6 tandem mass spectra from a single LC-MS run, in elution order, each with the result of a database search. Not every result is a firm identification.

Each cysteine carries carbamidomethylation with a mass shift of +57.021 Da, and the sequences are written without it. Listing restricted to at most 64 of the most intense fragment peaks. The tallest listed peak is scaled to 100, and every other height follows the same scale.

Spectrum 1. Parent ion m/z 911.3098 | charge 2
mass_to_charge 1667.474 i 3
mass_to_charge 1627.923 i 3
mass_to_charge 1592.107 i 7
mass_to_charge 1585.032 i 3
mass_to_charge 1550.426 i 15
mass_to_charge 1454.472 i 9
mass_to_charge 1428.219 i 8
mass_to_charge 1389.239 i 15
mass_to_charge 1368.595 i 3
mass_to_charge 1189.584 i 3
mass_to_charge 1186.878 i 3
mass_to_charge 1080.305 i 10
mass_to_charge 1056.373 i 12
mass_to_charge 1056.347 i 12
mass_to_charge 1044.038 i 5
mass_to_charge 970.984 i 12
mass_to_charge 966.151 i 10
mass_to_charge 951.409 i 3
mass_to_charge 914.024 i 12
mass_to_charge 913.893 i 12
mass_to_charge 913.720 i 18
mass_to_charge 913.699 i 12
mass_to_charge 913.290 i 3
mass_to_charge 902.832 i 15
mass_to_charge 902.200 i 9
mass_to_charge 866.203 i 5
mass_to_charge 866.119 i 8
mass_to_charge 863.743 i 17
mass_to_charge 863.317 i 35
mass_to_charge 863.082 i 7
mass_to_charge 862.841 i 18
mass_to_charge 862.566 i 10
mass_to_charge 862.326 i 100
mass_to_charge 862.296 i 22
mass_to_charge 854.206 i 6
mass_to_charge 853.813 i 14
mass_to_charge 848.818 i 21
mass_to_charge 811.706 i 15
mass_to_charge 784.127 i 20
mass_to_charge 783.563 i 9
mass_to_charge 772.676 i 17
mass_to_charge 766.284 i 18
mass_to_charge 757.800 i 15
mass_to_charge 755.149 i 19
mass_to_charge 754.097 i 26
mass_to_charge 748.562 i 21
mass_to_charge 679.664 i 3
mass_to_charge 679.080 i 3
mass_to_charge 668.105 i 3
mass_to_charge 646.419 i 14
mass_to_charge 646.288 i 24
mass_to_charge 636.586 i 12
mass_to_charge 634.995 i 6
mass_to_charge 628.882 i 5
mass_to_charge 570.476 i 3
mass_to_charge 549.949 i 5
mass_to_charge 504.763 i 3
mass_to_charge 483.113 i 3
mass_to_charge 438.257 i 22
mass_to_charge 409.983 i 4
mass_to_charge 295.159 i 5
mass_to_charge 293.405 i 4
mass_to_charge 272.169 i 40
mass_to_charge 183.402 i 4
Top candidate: GDQCCY[Phospho]SHS[Phospho]PPTPR
Chance of being right: 35%
Runners-up: GDQCCY[Phospho]SHSPPT[Phospho]PR (10%); GDQCCY[Phospho]S[Phospho]HSPPTPR (5%)
The doubt is over which residue is modified.
Annotated peaks, assuming the first: 272.169 -> y2 | 862.326 -> parent-H3PO4 2+ | 1550.426 -> b12

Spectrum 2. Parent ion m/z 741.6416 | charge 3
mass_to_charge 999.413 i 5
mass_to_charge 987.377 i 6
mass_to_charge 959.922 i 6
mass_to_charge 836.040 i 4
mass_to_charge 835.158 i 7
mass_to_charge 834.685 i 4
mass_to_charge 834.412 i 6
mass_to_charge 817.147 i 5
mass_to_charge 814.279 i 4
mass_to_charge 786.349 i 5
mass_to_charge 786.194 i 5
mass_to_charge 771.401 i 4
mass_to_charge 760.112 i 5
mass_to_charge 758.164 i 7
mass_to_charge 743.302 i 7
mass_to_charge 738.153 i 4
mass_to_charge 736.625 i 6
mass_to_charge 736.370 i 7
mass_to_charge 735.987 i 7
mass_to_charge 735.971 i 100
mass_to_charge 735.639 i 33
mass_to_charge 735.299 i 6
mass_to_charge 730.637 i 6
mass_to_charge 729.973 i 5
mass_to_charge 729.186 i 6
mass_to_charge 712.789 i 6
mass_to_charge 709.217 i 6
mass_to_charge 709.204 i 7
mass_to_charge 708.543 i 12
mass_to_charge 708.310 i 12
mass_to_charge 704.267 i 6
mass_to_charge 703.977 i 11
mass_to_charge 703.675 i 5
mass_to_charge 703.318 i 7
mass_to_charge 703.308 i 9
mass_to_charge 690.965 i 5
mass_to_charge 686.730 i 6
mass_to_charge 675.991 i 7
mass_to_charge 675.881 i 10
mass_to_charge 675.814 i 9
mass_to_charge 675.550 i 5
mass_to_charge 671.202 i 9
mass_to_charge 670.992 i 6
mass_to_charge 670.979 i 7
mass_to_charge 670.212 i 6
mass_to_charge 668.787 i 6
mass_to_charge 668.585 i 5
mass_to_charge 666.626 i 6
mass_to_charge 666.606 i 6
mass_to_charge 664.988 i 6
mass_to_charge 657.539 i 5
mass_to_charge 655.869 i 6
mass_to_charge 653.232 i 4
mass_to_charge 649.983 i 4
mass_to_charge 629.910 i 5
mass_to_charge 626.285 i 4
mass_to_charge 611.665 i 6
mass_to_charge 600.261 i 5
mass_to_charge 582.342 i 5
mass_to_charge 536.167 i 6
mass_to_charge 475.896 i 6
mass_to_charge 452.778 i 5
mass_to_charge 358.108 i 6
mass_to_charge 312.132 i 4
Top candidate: QPPYS[Phospho]PHHS[Phospho]PTPSPHGSPR
Chance of being right: 30%
Runners-up: QPPY[Phospho]SPHHS[Phospho]PTPSPHGSPR (30%); QPPY[Phospho]SPHHSPT[Phospho]PSPHGSPR (10%); QPPYS[Phospho]PHHSPT[Phospho]PSPHGSPR (10%)
The doubt is over which residue is modified.
Annotated peaks, assuming the first: 600.261 -> y11 2+ | 653.232 -> b5 | 666.606 -> y17 3+ | 668.787 -> y12 2+ | 686.730 -> b11-NH3 2+ | 735.639 -> parent-H2O 3+ | 735.971 -> parent-NH3 3+ | 834.412 -> y8 | 999.413 -> y17 2+

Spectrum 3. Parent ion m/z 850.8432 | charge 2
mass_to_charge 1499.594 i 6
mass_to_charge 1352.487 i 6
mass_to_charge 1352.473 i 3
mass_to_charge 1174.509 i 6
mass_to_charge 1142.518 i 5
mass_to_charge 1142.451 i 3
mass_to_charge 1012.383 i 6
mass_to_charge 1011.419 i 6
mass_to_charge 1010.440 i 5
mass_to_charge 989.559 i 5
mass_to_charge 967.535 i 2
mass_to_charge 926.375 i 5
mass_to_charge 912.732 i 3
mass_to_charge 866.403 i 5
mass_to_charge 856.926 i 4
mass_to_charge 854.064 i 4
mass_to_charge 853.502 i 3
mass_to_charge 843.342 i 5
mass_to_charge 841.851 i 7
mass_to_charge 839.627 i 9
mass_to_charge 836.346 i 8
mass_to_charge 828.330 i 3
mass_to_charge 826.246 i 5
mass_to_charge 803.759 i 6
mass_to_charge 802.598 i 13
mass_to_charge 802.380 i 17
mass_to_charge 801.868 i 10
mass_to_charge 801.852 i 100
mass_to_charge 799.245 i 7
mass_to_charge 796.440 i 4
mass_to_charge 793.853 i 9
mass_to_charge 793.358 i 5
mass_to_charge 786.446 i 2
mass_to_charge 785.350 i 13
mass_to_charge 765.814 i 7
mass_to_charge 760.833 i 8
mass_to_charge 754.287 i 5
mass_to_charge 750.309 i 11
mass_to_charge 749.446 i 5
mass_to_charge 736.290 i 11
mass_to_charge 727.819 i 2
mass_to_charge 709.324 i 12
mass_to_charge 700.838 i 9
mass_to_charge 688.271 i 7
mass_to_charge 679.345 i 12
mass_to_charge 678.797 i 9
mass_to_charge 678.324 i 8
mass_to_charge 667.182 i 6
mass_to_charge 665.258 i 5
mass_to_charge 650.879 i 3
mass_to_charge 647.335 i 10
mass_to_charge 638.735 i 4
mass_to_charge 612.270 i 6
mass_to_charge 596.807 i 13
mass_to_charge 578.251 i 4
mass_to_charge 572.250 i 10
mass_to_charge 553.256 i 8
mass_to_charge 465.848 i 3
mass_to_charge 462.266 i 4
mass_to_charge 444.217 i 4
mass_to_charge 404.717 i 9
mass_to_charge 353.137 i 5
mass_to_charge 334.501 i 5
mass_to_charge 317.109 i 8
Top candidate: SDNLSDSSHS[Phospho]EISSR
Chance of being right: 35%
Runners-up: SDNLSDS[Phospho]SHSEISSR (15%); SDNLS[Phospho]DSSHSEISSR (15%); SDNLSDSS[Phospho]HSEISSR (10%)
The doubt is over which residue is modified.
Annotated peaks, assuming the first: 317.109 -> b3 | 462.266 -> y4 | 801.852 -> parent-H3PO4 2+ | 841.851 -> parent-H2O 2+ | 1012.383 -> b10-H3PO4 | 1352.487 -> b12

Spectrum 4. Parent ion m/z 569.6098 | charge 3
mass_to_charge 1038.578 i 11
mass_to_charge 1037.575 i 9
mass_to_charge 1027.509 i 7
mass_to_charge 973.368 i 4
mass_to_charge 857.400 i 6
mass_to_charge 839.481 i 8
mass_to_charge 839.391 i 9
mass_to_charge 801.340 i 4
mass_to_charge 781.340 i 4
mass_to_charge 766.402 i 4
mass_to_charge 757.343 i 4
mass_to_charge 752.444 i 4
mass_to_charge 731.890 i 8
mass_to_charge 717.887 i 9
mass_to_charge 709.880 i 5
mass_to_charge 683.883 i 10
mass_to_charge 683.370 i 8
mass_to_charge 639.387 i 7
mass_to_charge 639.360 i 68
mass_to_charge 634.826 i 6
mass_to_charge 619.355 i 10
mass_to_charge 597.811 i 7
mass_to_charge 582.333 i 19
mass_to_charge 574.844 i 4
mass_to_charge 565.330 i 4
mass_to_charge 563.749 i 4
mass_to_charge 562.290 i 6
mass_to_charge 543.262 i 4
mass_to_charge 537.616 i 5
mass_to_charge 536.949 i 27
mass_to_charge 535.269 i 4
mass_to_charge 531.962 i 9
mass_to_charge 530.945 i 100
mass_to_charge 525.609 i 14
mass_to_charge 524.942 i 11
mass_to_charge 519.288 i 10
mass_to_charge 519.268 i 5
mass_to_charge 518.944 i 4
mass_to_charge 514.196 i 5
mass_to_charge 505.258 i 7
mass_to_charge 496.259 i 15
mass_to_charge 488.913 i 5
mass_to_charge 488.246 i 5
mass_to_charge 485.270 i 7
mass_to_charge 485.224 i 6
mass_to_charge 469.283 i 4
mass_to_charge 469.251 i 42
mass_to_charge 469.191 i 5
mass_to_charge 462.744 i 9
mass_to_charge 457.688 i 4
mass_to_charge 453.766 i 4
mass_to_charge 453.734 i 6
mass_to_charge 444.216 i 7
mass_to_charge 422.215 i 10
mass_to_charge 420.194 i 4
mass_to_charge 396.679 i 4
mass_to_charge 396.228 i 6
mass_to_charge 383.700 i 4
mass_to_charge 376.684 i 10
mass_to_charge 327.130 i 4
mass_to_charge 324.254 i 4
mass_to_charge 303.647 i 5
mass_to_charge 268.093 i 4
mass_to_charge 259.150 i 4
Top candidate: SSS[Phospho]EAKPTSLGLAGGHK
Chance of being right: 65%
Runners-up: S[Phospho]SSEAKPTSLGLAGGHK (25%); SS[Phospho]SEAKPTSLGLAGGHK (10%)
The doubt is over which residue is modified.
Annotated peaks, assuming the first: 469.191 -> b9-H2O 2+ | 469.251 -> y5 | 519.288 -> y11 2+ | 536.949 -> parent-H3PO4 3+ | 582.333 -> y6 | 634.826 -> b14-H3PO4 2+ | 639.360 -> y7 | 683.370 -> y14 2+ | 717.887 -> y15-H3PO4 2+ | 752.444 -> y8 | 839.481 -> y9 | 857.400 -> b9-H3PO4 | 1027.509 -> b11-H3PO4 | 1037.575 -> y11 | 1038.578 -> y11 M+1

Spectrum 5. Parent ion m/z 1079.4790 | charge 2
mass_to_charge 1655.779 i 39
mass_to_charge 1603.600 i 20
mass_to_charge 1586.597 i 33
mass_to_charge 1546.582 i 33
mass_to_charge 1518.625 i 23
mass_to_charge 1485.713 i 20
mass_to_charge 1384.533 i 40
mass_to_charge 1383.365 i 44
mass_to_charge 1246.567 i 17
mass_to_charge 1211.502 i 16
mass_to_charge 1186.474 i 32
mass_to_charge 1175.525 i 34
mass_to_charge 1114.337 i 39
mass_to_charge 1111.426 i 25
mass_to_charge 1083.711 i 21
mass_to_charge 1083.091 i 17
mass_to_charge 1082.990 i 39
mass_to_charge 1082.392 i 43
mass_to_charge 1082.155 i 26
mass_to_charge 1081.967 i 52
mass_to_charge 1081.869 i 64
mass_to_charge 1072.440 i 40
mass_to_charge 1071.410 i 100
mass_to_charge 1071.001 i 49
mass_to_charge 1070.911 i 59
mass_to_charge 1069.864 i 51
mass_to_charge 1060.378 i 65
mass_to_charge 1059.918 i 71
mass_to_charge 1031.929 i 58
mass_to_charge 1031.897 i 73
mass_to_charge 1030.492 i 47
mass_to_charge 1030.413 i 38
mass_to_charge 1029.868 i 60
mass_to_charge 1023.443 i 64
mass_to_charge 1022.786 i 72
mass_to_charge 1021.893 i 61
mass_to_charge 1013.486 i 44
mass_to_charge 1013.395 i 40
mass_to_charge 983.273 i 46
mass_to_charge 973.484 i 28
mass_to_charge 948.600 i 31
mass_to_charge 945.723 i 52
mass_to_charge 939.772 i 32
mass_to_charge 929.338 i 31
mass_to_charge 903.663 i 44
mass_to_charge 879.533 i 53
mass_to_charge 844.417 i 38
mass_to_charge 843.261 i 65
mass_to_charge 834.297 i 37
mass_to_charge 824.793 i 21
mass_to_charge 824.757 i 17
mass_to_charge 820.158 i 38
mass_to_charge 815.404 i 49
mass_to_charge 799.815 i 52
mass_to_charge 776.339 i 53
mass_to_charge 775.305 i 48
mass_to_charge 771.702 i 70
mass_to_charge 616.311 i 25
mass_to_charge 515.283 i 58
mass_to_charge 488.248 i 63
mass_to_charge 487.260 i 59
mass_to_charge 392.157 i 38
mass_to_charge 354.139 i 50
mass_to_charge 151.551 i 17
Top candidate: LSQSVYHGASSEGSLS[Phospho]PDTR
Chance of being right: 65%
Runners-up: LSQSVYHGASSEGS[Phospho]LSPDTR (20%)
The doubt is over which residue is modified.
Annotated peaks, assuming the first: 488.248 -> y4 | 515.283 -> b5 | 815.404 -> b7 | 1030.492 -> b10 | 1111.426 -> y10-NH3 | 1246.567 -> b12

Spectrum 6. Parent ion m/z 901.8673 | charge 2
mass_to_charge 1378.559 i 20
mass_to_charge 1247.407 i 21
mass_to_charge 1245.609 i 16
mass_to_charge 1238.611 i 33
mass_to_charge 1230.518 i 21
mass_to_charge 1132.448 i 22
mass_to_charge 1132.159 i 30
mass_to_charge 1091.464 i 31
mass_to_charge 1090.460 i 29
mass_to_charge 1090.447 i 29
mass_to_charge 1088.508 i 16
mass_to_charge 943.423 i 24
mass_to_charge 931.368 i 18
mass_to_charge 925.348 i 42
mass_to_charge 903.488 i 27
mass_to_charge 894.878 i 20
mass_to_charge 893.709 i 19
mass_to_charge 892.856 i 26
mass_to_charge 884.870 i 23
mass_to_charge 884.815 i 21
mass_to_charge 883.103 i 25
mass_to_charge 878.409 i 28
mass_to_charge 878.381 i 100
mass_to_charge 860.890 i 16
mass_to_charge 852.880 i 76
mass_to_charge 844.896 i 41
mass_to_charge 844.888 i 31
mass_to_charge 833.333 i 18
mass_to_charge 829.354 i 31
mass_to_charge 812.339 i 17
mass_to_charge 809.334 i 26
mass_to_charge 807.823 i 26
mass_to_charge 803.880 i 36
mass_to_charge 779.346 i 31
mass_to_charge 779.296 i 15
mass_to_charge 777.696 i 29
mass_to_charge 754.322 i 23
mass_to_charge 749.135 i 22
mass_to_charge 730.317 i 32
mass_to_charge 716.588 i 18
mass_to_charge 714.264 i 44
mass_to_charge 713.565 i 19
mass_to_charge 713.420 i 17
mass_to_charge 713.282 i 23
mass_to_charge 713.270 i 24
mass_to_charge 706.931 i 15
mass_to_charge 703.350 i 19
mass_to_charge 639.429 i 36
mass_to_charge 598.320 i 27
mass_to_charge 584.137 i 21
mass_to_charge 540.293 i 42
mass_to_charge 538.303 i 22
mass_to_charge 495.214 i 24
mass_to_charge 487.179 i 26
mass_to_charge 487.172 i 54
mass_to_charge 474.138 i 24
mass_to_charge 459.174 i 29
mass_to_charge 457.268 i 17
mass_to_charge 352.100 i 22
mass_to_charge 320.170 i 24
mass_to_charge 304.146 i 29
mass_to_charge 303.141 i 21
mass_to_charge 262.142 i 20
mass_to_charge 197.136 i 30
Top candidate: YRS[Phospho]PEPDPY[Phospho]LSYR
Chance of being right: 50%
Runners-up: Y[Phospho]RSPEPDPY[Phospho]LSYR (20%); YRS[Phospho]PEPDPYLSY[Phospho]R (15%)
The doubt is over which residue is modified.
Annotated peaks, assuming the first: 303.141 -> b2-NH3 | 320.170 -> b2 | 459.174 -> a3 | 487.172 -> b3 | 538.303 -> y4 | 713.270 -> b5 | 852.880 -> parent-H3PO4 2+ | 878.381 -> y6 | 892.856 -> parent-H2O 2+ | 925.348 -> b7 | 1090.460 -> y8 | 1091.464 -> y8 M+1 | 1247.407 -> b9-H2O

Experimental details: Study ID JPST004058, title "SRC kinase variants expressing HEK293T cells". Taxonomy: Homo sapiens. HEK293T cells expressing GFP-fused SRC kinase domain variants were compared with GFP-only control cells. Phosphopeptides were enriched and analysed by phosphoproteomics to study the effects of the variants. Experimental condition: strain: HEK293T; material: cell lysate; extract: TiO2 phosphopeptide enrichment. Protein cleavage by trypsin.